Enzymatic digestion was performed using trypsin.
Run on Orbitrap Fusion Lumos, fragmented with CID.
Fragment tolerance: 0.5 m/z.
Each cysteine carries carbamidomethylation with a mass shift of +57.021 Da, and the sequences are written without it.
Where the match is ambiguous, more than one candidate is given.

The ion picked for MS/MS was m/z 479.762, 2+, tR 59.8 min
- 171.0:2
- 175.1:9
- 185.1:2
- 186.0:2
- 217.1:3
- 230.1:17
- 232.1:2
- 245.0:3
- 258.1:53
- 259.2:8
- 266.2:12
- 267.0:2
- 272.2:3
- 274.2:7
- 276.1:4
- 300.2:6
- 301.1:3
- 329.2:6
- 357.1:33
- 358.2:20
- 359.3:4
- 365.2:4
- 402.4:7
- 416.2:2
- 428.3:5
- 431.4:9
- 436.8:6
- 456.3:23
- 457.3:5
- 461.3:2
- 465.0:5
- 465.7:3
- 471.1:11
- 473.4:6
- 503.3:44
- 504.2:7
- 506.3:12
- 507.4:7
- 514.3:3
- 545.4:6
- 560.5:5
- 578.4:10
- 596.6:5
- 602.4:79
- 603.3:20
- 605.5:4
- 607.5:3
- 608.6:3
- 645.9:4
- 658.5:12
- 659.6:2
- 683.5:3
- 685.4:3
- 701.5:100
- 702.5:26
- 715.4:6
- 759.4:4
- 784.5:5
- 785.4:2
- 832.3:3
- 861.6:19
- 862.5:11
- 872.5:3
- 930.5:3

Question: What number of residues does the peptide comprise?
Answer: Its length is 8 residues.

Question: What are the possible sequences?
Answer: PCVVTQVR, 0.99

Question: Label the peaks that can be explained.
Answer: 175.1 y1 +R | 274.2 y2 +V | 402.4 y3 +Q | 503.3 y4 +T | 602.4 y5 +V | 701.5 y6 +V | 861.6 y7 +C | 431.4 y7^2 | 258.1 b2 +PC | 357.1 b3 +V | 456.3 b4 +V | 685.4 b6 +TQ | 784.5 b7 +V | 683.5 y6-H2O | 230.1 a2 | 329.2 a3 | 471.1 precursor-H2O^2 | 457.3 b4 M+1 | 504.2 y4 M+1 | 603.3 y5 M+1 | 702.5 y6 M+1 | 785.4 b7 M+1 | 862.5 y7 M+1